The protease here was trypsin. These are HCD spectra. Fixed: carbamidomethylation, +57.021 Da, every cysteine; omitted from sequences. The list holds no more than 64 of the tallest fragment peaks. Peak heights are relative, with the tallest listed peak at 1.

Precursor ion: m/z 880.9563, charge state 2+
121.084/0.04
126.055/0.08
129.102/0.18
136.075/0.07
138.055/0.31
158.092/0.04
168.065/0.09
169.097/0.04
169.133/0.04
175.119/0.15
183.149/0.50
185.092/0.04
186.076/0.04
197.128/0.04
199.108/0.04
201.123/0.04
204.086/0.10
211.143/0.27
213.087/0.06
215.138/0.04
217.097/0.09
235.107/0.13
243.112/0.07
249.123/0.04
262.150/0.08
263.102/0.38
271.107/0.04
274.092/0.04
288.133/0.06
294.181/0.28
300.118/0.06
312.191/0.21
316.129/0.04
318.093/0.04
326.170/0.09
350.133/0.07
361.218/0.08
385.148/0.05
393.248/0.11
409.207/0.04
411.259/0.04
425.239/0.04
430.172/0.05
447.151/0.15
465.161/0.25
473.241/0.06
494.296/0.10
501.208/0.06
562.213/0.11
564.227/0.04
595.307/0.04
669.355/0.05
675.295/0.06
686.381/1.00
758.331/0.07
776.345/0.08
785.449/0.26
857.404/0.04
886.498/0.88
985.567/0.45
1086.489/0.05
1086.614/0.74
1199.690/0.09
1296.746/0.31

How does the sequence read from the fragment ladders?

Taking the precursor at m/z 880.9563 with its charge of 2+, we get a neutral mass of 1759.898 Da.

In the y series, reading runs from the C-terminus and begins at water plus a proton (19.018):
y1 175.119: +156.101 = R
y2 262.150: +87.031 = S
y3 361.218: +99.068 = V
y ion 686.381: +325.163 = residues left unassigned
y ion 785.449: +99.068 = V
y ion 886.498: +101.049 = T
y ion 985.567: +99.069 = V
y ion 1086.614: +101.047 = T
y ion 1199.690: +113.076 = L/I
y ion 1296.746: +97.056 = P
Delta (MH+ - last y): 464.16 = residues left unassigned

Reading the b ions from the N-terminus, with a proton (1.007) as the start:
b2 263.102: +262.095 = a gap that fits D + F, or M + M (order open)
b3 350.133: +87.031 = S
b4 465.161: +115.028 = D
b5 562.213: +97.052 = P
b6 675.295: +113.082 = L/I
b7 776.345: +101.050 = T

The steps fix [gap 262.095]SDPLTVTV[gap 325.163]VSR, where a mass stands for residues that they leave open. Leu and Ile weigh the same, so both are written L.

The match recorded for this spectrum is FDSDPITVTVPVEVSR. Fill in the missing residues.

262.095 = FD (calculated 262.095)
325.163 = PVE (calculated 325.164)
Its calculated mass is 1759.899 Da, and the precursor gives 1759.898.

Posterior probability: 99%
Assignments: [(686.38, "y6"), (886.50, "y8"), (1086.61, "y10"), (183.15, "internal-PI-28"), (985.57, "y9"), (263.10, "b2"), (1296.75, "y12"), (294.18, "internal-PIT-18"), (211.14, "internal-PI"), (785.45, "y7"), (465.16, "b4"), (312.19, "internal-PIT"), (175.12, "y1"), (447.15, "b4-18"), (235.11, "a2"), (562.21, "b5"), (1199.69, "y11"), (326.17, "internal-DPI"), (776.35, "b7"), (361.22, "y3"), (262.15, "y2"), (350.13, "b3"), (758.33, "b7-18"), (675.30, "b6"), (300.12, "internal-SDP"), (213.09, "internal-DP"), (669.36, "y6-17"), (201.12, "internal-TV"), (215.14, "internal-IT"), (857.40, "b8-18"), (185.09, "internal-DP-28"), (425.24, "internal-VPVE"), (411.26, "internal-PITV"), (318.09, "internal-DSD"), (197.13, "internal-VP"), (169.13, "internal-VP-28"), (158.09, "y1-17")]